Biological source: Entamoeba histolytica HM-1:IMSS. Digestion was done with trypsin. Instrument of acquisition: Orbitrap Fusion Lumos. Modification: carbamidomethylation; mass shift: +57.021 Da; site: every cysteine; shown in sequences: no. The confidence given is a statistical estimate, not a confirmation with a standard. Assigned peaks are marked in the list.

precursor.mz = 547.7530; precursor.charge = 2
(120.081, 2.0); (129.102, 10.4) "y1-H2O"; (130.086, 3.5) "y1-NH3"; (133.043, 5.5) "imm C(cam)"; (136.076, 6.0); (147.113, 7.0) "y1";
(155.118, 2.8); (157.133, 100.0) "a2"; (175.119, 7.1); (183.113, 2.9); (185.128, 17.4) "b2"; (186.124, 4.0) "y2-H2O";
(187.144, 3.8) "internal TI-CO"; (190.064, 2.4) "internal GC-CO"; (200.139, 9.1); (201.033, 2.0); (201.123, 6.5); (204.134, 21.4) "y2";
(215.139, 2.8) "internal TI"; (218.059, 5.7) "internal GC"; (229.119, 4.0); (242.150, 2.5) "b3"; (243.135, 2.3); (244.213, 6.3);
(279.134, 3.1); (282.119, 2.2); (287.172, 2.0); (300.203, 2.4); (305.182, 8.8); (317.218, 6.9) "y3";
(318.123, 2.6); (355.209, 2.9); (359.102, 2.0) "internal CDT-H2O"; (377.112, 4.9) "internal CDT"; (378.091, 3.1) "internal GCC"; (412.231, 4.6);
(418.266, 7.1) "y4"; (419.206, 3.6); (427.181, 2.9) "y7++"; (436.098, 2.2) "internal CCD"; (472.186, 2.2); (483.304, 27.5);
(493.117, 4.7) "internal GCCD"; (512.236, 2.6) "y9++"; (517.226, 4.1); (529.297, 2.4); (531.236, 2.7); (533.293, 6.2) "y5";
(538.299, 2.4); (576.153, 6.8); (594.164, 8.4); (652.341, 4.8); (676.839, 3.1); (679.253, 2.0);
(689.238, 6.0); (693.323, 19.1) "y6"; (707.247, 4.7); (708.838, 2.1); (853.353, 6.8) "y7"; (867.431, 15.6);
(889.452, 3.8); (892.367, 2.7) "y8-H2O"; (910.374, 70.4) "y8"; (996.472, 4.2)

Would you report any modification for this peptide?
Modifications to report: none.

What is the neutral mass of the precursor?
Applying (m/z − 1.00728) × 2 yields 1093.491 Da.

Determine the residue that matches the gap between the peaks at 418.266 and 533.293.
That is a gap of 115.027, so it matches aspartate (D) (residue mass 115.027).

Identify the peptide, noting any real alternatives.
AIGCCDTIGK - confident

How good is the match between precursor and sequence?
The theoretical m/z is 547.7521, which gives an error of +1.7 ppm.

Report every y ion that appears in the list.
y1, y2, y3, y4, y5, y6, y7, y8 and y9.

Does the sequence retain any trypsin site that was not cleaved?
No.